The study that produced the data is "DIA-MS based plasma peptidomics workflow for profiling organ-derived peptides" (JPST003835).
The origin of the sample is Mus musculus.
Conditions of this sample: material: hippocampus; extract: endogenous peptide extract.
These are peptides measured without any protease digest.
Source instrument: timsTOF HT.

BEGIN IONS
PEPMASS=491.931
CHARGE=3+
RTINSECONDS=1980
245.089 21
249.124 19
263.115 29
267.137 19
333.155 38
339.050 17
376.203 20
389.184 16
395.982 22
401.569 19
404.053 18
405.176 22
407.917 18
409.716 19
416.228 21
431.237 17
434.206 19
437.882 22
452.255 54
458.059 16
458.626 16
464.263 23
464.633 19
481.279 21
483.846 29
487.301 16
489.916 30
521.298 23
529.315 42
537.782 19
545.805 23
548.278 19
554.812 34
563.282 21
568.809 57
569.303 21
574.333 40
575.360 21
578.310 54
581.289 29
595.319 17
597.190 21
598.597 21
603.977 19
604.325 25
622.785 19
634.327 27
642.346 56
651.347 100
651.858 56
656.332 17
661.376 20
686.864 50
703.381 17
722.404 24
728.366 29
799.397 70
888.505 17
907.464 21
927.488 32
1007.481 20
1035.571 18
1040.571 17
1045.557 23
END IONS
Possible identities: {"TAFNLKAFEGKTF": 0.99}
Chemical formula: C70H104N16O19
Theoretical neutral mass: 1472.7664 Da
Matched intensity: 40%
Cleavages seen: 9 of 12
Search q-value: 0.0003
Protein match: 2-oxoglutarate dehydrogenase-like, mitochondrial (Ogdhl, E9Q7L0)
Organism: Mus musculus
Neutral mass: 1472.771 Da
Annotation:
249.12 y2-H2O
267.14 y2
333.16 AFN internal
405.18 AFEG internal
434.21 b4
452.26 y4
563.28 y5-H2O
568.81 y10-H2O^2+
569.30 y10-NH3^2+
581.29 y5
595.32 b11-H2O^2+
604.33 b11^2+
642.35 y11-H2O^2+
651.35 y11^2+
686.86 y12^2+
728.37 y6
799.40 y7
927.49 y8
1040.57 y9